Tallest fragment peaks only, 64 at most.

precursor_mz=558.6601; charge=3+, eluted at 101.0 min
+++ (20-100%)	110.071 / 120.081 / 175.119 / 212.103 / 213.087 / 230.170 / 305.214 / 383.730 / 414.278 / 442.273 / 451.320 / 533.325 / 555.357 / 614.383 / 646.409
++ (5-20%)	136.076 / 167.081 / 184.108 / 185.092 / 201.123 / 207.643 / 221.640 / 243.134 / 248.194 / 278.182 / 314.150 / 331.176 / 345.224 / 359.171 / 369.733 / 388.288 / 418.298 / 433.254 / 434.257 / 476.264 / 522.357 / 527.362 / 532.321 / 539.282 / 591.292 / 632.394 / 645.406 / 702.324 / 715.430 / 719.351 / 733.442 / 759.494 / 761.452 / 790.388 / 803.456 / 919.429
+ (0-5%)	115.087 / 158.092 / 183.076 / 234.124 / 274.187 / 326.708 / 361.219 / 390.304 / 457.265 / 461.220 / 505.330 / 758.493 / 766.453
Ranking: {"[TMTpro]-HLPNFFYK[TMTpro]": 0.99}
Elemental formula: C70[13C]14H122N14[15N]4O17
Share of listed intensity explained: 54%
Cleavages seen: 7 of 7
From protein: tRNA (guanine-N(7)-)-methyltransferase (METTL1, Q9UBP6)
Location: 144-151
Precursor neutral mass: 1672.958 Da
Order not fixed by the main ion series: none
Assigned peaks: y1 = 451.320, y2 = 614.383, y3 = 761.452, b1 = 442.273, b1++ = 221.640, b2 = 555.357, b2++ = 278.182, b3++ = 326.708, b4 = 766.453, b4++ = 383.730, b5++ = 457.265, a1 = 414.278, a2 = 527.362, int. PN-CO = 184.108, int. PN = 212.103, int. PNF = 359.171, imm H = 110.071, imm F = 120.081, imm Y = 136.076, tag ion = 305.214

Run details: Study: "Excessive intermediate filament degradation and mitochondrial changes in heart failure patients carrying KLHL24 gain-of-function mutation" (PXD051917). Sample: Homo sapiens. Digest: trypsin. MS/MS on Orbitrap Exploris 480, fragmentation by HCD.